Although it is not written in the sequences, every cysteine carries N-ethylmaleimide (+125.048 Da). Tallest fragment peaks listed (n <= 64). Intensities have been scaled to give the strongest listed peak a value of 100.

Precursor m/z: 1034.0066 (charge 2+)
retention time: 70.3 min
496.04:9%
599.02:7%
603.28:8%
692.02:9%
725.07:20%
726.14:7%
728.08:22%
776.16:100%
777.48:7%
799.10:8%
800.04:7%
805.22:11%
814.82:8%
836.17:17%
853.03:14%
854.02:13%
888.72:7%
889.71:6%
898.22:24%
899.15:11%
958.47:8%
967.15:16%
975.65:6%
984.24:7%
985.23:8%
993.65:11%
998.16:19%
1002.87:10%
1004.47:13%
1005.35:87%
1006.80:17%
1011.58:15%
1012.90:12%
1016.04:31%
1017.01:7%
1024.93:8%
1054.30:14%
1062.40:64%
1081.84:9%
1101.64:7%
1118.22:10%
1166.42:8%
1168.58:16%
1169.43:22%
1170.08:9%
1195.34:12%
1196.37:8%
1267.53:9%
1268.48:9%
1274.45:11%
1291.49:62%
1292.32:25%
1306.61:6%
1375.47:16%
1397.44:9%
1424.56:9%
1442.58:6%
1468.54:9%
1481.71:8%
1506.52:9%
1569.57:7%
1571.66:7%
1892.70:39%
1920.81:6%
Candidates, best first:
1. VREIYDNGDSLIMVATDR (0.90)
Molecular formula: C87H143N25O31S
Precursor error: -5.6 ppm
Share of listed intensity explained: 45%
Bonds covered: 8 of 17
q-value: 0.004
Order taken from the database: R2-I4, Y5-D6, N7-D9, S10-L11, V14-D17
Interpreted peaks: 776.16: b6, 1005.35: y9, 1062.40: b9, 1291.49: y12, 1892.70: b17, 1292.32: y12 13C, 1375.47: b12, 1274.45: y12-NH3, 805.22: y7, 692.02: y6, 1506.52: b13, 1024.93: precursor-H2O(2+), 984.24: y17(2+), 1569.57: y14

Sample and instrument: Protease for the digest: trypsin. MS/MS on Orbitrap Fusion Lumos, fragmentation by CID. MS2 resolution: low (0.5 m/z tolerance).